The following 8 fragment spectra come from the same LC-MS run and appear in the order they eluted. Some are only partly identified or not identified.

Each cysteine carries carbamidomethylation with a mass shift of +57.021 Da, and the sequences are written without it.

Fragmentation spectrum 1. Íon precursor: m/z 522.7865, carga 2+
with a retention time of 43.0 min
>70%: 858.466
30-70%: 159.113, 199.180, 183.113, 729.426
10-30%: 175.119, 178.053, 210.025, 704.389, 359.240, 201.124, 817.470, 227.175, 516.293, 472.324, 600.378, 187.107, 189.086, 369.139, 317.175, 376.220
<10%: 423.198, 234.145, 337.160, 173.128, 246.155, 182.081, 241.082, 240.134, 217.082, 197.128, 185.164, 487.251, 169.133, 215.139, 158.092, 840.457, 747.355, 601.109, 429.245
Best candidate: SVEEQILAR
Confidence: confident, 99%
Other possibilities: none found
Mods: none; Molecular formula: C44H77N13O16; Calculated mass: 1043.5611 Da; Precursor error: -2.6 ppm; Measured neutral mass: 1043.558 Da
Ion assignments: 175.119 y1, 246.155 y2, 359.240 y3, 472.324 y4, 600.378 y5, 729.426 y6, 858.466 y7, 187.107 b2, 158.092 y1-17, 840.457 y7-18, 159.113 a2, 199.180 int(IL-28), 227.175 int(IL)

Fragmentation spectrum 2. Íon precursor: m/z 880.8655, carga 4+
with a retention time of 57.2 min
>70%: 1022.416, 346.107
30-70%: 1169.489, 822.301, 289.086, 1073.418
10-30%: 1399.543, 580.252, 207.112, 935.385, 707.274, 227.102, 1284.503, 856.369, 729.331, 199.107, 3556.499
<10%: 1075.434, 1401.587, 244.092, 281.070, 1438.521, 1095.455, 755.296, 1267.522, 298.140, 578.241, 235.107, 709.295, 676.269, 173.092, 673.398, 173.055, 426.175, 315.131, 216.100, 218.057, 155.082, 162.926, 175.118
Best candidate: (ac)-MDGMKPEATAEENQDEREESKGCFECCIK
Confidence: tentative, 60%
Other possibilities: none found
Measured neutral mass: 3519.433 Da
Ion assignments: 580.252 y4, 709.295 y5, 856.369 y6, 1073.418 y8, 289.086 b2, 346.107 b3, 1401.587 y23-17^2, 298.140 int(PEA)
Likely co-fragmented peptide: YAQDDFSLDENECR (2+, m/z 881.35): 175.118 y1, 235.107 b2, 707.274 y5, 822.301 y6, 935.385 y7, 1022.416 y8, 1169.489 y9, 1399.543 y11

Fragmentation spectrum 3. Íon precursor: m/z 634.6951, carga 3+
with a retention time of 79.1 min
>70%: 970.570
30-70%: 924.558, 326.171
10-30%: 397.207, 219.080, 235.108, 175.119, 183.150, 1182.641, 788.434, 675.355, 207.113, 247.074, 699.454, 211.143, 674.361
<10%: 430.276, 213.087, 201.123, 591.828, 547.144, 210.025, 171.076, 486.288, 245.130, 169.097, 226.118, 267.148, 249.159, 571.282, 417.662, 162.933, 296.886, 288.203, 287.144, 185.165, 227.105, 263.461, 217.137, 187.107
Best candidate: APLDIPIPDPAKEELKR
Confidence: fairly confident, 90%
Other possibilities: none found
Mods: none; Molecular formula: C86H144N22O26; Calculated mass: 1901.0622 Da; Precursor error: +0.7 ppm; Measured neutral mass: 1901.063 Da
Ion assignments: 175.119 y1, 970.570 y8, 1182.641 y10, 591.828 y10^2, 169.097 b2, 397.207 b4, 326.171 int(PLD)

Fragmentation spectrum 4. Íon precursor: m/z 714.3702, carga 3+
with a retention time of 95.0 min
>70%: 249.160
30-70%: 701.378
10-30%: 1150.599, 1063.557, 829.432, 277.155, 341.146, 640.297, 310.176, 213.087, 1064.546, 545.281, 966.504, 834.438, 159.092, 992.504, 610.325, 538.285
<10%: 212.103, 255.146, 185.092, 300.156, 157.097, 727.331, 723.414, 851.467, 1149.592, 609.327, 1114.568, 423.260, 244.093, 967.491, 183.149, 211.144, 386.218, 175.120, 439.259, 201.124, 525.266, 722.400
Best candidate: WKAPLIDNPNYQGVWSPR
Confidence: fairly confident, 90%
Other possibilities: none found
Mods: none; Molecular formula: C100H145N27O26; Calculated mass: 2140.0854 Da; Precursor error: +1.6 ppm; Measured neutral mass: 2140.089 Da
Ion assignments: 175.120 y1, 545.281 y4, 701.378 y6, 829.432 y7, 992.504 y8, 386.218 b3, 1149.592 b10, 255.146 y2-17, 159.092 immonium W

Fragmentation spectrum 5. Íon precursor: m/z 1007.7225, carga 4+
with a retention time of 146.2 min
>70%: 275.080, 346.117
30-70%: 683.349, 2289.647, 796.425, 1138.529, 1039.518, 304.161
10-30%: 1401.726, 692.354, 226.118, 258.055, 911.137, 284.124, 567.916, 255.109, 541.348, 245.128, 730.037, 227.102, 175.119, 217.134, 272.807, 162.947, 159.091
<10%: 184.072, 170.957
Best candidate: NCAVEFNFGQREEPFFPQPEGFTFIQDLHLEER
Confidence: tentative, 60%
Other possibilities: none found
Measured neutral mass: 4026.861 Da
Ion assignments: 175.119 y1, 304.161 y2, 683.349 y5, 796.425 y6, 1039.518 y8, 275.080 b2, 346.117 b3, 692.354 y11-17^2, 258.055 b2-17, 217.134 int(PF-28), 226.118 int(PQ), 227.102 int(EP), 245.128 int(PF), 284.124 int(PEG)

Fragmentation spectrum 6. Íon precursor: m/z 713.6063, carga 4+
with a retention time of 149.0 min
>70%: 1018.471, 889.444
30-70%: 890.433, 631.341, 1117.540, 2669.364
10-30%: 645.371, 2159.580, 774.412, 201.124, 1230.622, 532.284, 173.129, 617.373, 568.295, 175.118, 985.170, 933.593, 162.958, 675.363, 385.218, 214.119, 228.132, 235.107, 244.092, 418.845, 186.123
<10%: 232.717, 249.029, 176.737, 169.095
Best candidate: RVEFLEDFGSDINVLVSAYEQHQR
Confidence: fairly confident, 90%
Other possibilities: none found
Mods: none; Molecular formula: C126H191N35O41; Calculated mass: 2850.3937 Da; Precursor error: +0.8 ppm; Measured neutral mass: 2850.396 Da
Ion assignments: 175.118 y1, 568.295 y4, 1018.471 y8, 1117.540 y9, 1230.622 y10, 385.218 b3, 532.284 b4, 645.371 b5, 774.412 b6, 889.444 b7, 617.373 a5, 186.123 int(NV-28), 214.119 int(NV), 228.132 int(IN), 235.107 int(AY)

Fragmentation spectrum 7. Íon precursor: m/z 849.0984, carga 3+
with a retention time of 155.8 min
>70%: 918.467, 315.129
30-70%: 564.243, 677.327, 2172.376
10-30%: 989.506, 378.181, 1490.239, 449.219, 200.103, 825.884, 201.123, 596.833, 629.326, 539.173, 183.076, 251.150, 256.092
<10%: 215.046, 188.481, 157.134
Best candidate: AQDIEAGDGTTSVVVIAGALLDACAK
Confidence: fairly confident, 90%
Other possibilities: none found
Mods: only the fixed ones; Molecular formula: C107H181N29O40S; Calculated mass: 2544.2741 Da; Precursor error: -0.3 ppm; Measured neutral mass: 2544.273 Da
Ion assignments: 378.181 y3, 449.219 y4, 564.243 y5, 677.327 y6, 918.467 y9, 989.506 y10, 200.103 b2, 315.129 b3, 201.123 y2-17, 183.076 b2-17

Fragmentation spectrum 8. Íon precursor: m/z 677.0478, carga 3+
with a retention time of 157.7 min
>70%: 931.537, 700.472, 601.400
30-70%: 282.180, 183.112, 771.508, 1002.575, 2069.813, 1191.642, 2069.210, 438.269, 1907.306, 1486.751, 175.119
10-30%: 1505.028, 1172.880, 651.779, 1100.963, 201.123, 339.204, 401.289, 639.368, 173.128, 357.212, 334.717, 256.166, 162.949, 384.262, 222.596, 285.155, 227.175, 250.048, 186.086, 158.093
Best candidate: VTVVGVGQVGMACAVSILLR
Confidence: fairly confident, 90%
Other possibilities: none found
Mods: only the fixed ones; Molecular formula: C88H157N25O25S2; Calculated mass: 2028.1224 Da; Precursor error: -0.4 ppm; Measured neutral mass: 2028.122 Da
Ion assignments: 175.119 y1, 401.289 y3, 601.400 y5, 700.472 y6, 771.508 y7, 931.537 y8, 1002.575 y9, 201.123 b2, 158.093 y1-17, 384.262 y3-17, 183.112 b2-18, 282.180 b3-18, 438.269 b5-18, 173.128 a2, 186.086 int(GQ), 227.175 int(IL), 256.166 int(VVG), 285.155 int(VGQ), 357.212 int(TVVG)

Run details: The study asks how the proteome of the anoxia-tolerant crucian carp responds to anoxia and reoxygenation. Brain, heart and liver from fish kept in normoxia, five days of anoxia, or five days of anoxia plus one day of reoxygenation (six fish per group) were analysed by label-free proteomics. Tissue lysis, acetone precipitation, reduction and alkylation, trypsin digestion, ZipTip C18 cleanup; nano-LC on a 50 cm PepMap C18 column with a Q Exactive, data-dependent top-10 HCD, label-free quantification. Sample details: organism: Carassius carassius. The protease here was trypsin. Measurements were performed with Q Exactive as the instrument.